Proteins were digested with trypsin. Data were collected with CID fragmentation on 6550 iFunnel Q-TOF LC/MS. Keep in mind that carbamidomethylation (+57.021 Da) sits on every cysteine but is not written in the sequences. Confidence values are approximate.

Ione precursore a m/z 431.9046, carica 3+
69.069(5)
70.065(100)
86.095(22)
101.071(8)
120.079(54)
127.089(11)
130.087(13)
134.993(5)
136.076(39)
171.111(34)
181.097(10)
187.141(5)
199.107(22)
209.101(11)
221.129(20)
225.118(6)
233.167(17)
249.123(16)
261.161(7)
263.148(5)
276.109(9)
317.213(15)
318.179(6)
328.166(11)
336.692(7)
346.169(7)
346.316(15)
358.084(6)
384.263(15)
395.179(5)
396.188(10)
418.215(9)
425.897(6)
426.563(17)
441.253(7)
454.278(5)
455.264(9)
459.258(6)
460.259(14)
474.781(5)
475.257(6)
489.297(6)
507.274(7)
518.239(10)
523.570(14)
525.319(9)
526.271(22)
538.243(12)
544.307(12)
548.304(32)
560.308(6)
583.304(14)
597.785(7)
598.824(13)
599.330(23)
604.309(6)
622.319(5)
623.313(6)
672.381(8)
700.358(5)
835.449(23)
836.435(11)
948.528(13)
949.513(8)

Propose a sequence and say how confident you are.
PTFIYFAHGLK [secure]

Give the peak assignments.
70.065	immonium P
86.095	immonium L/I
120.079	immonium F
130.087	y1-17
136.076	immonium Y
171.111	a2
181.097	b2-18
199.107	b2
209.101	internal AH
221.129	internal TF-28
249.123	internal TF
261.161	internal FI
317.213	y3
318.179	a3
328.166	b3-18
336.692	y6^2
346.169	b3
425.897	parent-18^3
441.253	b4-18
454.278	y4
459.258	b4
525.319	y5
548.304	y9^2
598.824	y10^2
604.309	b5-18
622.319	b5
672.381	y6
835.449	y7
948.528	y8

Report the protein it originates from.
Translationally-controlled tumor protein homolog (L484_023512, W9RVE9, Morus notabilis), residues 154 to 164.